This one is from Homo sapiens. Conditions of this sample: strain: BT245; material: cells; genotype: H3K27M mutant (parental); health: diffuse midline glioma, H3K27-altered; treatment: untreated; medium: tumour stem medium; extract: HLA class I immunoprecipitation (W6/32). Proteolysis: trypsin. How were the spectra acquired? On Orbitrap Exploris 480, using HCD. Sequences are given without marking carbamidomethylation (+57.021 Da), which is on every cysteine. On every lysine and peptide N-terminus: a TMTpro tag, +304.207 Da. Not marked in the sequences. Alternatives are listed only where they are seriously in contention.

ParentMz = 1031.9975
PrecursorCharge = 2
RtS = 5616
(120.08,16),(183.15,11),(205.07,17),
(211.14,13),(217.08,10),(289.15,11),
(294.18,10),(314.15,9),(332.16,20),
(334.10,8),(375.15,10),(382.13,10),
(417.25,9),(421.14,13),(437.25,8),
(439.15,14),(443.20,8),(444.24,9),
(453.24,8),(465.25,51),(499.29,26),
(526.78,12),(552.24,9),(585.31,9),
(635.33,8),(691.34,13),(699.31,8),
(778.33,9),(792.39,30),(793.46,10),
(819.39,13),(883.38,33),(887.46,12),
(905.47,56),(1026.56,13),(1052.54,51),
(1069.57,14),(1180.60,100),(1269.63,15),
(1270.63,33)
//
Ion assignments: b(7) = 1180.60; b(5) = 905.47; b(1) = 465.25; b(6) = 1052.54; y(8) = 883.38; b(4) = 792.39; internal-PSF = 332.16; internal-GM[Oxidation] = 205.07; immonium F = 120.08; y(4) = 439.15; y(8)-CH4SO = 819.39; b(3) = 691.34; y(4)-H2O = 421.14; b(5)-H2O = 887.46; y(4)-CH4SO = 375.15; y(2)-H2O = 217.08; y(3) = 382.13; y(5) = 552.24; internal-PSF-H2O = 314.15; internal-GM[Oxidation]E = 334.10; a(1) = 437.25; y(6) = 699.31
Best hit: CPETLFQPSFIGM[Oxidation]ES
Estimated probability: 0.99
Intensity explained: 69% | Bond coverage: 10 of 14 | Precursor neutral mass: 2061.980 Da | Stretches of unproven order: P2-E3, P8-S9, M13-S15